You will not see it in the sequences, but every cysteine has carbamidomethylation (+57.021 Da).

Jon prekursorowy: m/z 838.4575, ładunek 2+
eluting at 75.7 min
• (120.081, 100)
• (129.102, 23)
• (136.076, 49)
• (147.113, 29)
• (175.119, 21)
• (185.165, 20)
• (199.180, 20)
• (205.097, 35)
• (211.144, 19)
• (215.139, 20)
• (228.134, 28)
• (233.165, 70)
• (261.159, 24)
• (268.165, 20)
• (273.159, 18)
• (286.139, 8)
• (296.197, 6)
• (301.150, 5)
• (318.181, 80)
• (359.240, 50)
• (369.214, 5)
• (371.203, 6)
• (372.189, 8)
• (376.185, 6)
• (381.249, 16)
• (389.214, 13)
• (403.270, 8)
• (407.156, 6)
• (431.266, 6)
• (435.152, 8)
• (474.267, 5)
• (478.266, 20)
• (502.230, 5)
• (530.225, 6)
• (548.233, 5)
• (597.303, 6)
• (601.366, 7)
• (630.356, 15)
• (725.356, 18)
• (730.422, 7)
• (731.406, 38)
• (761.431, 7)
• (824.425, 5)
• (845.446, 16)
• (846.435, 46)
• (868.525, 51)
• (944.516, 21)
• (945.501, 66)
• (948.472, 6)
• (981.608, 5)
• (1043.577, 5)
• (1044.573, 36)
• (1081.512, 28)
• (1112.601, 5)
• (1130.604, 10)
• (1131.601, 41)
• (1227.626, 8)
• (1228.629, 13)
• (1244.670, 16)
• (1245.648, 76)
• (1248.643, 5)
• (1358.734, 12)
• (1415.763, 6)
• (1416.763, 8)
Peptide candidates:
1. FGLLNSVVDTGVN(deam)LAR (99%)
Modified residues: deamidation on N13
Elemental formula: C74H122N20O24
Calculated mass: 1674.8941 Da
Explained intensity: 51%
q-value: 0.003
Precursor neutral mass: 1674.900 Da
Residues whose order the peaks leave open: F1-G2, G11-V12, L14-A15
Peaks accounted for:
mz,ion
175.12,y1
359.24,y3
474.27,y4
630.36,y6
846.44,y8
1044.57,y10
1131.60,y11
1245.65,y12
1358.73,y13
205.10,b2
318.18,b3
431.27,b4
731.41,b7
945.50,b9
1227.63,y12-H2O
1228.63,y12-NH3
403.27,a4
228.13,internal LN
301.15,internal NSV
120.08,imm(F)

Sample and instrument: In terms of species, the sample is from Capra hircus. Sample details: material: rumen fluid. The proteins underwent trypsin digestion. Analysis was carried out on Q Exactive HF.